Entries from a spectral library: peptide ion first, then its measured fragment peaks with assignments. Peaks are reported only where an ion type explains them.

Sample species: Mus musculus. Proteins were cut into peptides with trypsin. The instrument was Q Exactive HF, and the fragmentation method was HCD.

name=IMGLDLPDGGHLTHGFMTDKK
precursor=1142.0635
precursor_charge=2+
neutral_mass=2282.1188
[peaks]
mz 129.102 abund 585 <y1-H2O>
mz 147.113 abund 161 <y1>
mz 217.136 abund 544 <a2>
mz 245.131 abund 491 <b2>
mz 257.196 abund 90 <y2-H2O>
mz 275.207 abund 516 <y2>
mz 286.140 abund 408 <int. GLD>
mz 302.152 abund 385 <b3>
mz 390.234 abund 128 <y3>
mz 399.226 abund 108 <int. GLDL>
mz 417.179 abund 532 <int. MGLD>
mz 491.282 abund 113 <y4>
mz 502.269 abund 355 <a5>
mz 530.264 abund 617 <b5>
mz 820.898 abund 182 <y15 2+>
mz 826.411 abund 336 <y7>
mz 963.466 abund 322 <y8>
mz 1064.502 abund 272 <y9>
mz 1133.049 abund 96 <precursor-H2O 2+>
mz 1428.696 abund 370 <y13>
mz 1543.715 abund 138 <y14>
mz 1622.747 abund 124 <y15-H2O>
mz 1640.766 abund 1000 <y15>
Confidence in the match: 99%

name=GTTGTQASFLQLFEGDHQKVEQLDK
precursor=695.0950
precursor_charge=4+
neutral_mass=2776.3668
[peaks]
mz 120.081 abund 1000 <imm F>
mz 129.102 abund 194 <y1-H2O>
mz 130.086 abund 113 <y1-NH3>
mz 131.081 abund 139 <a2>
mz 141.065 abund 123 <b2-H2O>
mz 147.112 abund 196 <y1>
mz 159.076 abund 208 <b2>
mz 242.113 abund 152 <b3-H2O>
mz 242.149 abund 195 <int. LQ>
mz 262.138 abund 205 <y2>
mz 375.223 abund 123 <y3>
mz 503.280 abund 93 <y4>
mz 562.806 abund 130 <y9 2+>
mz 632.322 abund 123 <y5>
mz 648.829 abund 171 <y11 2+>
mz 704.343 abund 108 <y12-H2O 2+>
mz 713.349 abund 186 <y12 2+>
mz 731.394 abund 121 <y6>
mz 786.883 abund 428 <y13 2+>
mz 833.376 abund 109 <b9-H2O>
mz 843.424 abund 326 <y14 2+>
mz 898.944 abund 231 <y15-NH3 2+>
mz 907.453 abund 160 <y15 2+>
mz 963.991 abund 92 <y16 2+>
Confidence in the match: 99%

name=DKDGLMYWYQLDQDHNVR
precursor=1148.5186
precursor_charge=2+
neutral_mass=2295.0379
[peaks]
mz 136.076 abund 245 <imm Y>
mz 159.092 abund 207 <imm W>
mz 175.118 abund 1000 <y1>
mz 359.154 abund 237 <b3>
mz 525.288 abund 986 <y4>
mz 768.370 abund 325 <y6>
mz 883.396 abund 206 <y7>
mz 996.489 abund 256 <y8>
mz 1124.526 abund 249 <y9>
mz 1287.608 abund 840 <y10>
mz 1473.674 abund 308 <y11>
mz 1636.733 abund 350 <y12>
Confidence in the match: 99%